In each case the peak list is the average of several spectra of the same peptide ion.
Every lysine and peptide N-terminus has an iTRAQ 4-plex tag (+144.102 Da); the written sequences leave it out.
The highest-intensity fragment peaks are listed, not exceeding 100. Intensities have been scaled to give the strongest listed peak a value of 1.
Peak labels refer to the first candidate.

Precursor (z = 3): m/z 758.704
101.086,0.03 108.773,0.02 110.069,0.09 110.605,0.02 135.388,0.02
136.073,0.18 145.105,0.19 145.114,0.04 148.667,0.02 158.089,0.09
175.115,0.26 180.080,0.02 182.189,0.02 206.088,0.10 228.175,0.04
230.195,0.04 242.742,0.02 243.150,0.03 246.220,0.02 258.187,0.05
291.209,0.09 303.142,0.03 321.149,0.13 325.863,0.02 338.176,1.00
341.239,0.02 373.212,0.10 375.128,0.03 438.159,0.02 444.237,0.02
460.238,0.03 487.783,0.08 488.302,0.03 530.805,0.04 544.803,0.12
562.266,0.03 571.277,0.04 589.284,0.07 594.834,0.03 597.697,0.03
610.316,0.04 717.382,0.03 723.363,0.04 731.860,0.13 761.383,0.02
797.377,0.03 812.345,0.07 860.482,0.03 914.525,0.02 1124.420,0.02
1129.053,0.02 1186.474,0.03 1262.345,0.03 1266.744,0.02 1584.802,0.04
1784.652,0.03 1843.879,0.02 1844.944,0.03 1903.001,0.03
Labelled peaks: immonium Y 136.073; intact tag 145.105; y1-NH3+ 158.089; y1+ 175.115; a1+ 230.195; b1+ 258.187; y2-NH3+ 321.149; y2+ 338.176; b2+ 373.212; internal MQD 375.128; b3+ 460.238; b6++ 487.783; b7++ 544.803; b4-H2O+ 571.277; b4+ 589.284; b8++ 610.316; b10++ 731.860; b11++ 797.377; y6+ 812.345; y9+ 1186.474
Putative peptide: LDSELKNMQDMVEDYR, 0.99
PTMs: only the fixed ones; Formula: C90[13C]6H156N24[15N]2O33S2; Matched intensity: 69%

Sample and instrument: Sample species: Arabidopsis thaliana. Acquired with HCD fragmentation.